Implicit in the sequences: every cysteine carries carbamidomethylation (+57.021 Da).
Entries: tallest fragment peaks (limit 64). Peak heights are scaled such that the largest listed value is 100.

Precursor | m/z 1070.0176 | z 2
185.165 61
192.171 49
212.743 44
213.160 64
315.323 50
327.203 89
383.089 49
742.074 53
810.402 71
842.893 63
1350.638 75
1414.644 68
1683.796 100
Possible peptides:
  VINEPTAAALAYGM[Oxidation]DKTDDK [60%]
Precursor neutral mass: 2138.021 Da
Peaks accounted for: y13 1414.644; y16 1683.796; b2 213.160; b3 327.203; a2 185.165

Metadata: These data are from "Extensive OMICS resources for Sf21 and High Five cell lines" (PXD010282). Species in the dataset: Spodoptera frugiperda and Trichoplusia ni. Conditions of this sample: strain: High Five; material: cells; extract: tryptic peptides, high pH reversed-phase prefractionated; method: MaxQuant Andromeda peak list, HCD FTMS. Digestion protease: trypsin. Charge deconvolution was applied to those fragments whose charge was readable.